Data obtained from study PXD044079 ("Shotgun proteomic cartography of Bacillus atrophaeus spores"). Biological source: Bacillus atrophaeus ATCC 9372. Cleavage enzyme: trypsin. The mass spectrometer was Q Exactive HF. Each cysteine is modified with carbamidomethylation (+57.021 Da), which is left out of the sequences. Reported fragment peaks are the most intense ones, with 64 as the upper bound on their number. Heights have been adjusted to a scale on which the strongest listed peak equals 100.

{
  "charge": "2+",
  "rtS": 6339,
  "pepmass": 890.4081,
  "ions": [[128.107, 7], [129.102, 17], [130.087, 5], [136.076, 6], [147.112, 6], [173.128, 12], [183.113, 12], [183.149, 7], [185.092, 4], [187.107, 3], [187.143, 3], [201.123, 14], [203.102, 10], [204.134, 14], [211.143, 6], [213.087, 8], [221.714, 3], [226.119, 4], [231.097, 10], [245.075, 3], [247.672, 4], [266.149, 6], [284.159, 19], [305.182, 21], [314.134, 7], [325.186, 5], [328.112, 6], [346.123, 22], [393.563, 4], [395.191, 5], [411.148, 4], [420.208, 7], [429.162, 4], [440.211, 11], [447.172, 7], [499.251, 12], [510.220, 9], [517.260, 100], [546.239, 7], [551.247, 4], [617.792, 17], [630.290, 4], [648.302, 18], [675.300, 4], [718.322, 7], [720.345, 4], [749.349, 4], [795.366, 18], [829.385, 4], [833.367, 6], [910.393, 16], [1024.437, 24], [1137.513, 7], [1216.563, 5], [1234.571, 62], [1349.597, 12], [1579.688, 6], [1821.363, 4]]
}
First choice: VTTEDPLNDFMPDTGK (confidence 0.99)
Molecular formula: C76H118N18O29S
Intensity explained: 87%
Cleavages seen: 13 of 15
Organism: Bacillus atrophaeus
Measured neutral mass: 1778.802 Da
Stretches of unproven order: V1-T2, T3-E4
Peaks accounted for: y1 147.11, y2 204.13, y3 305.18, y4 420.21, y5 517.26, y6 648.30, y7 795.37, y8 910.39, y9 1024.44, y10 1137.51, y11 1234.57, y11++ 617.79, y12 1349.60, y12++ 675.30, y14 1579.69, b2 201.12, b5 546.24, y1-H2O 129.10, y1-NH3 130.09, y2-NH3 187.11, y5-H2O 499.25, y6-H2O 630.29, y11-H2O 1216.56, b2-H2O 183.11, b3-H2O 284.16, a2 173.13, PL-CO internal 183.15, DP-CO internal 185.09, TT internal 203.10, PL internal 211.14, DP internal 213.09, TE internal 231.10, ED internal 245.08, PDT internal 314.13, PLN internal 325.19, TED-H2O internal 328.11, TED internal 346.12, DPLN internal 440.21, TTED internal 447.17, PLNDFM internal 718.32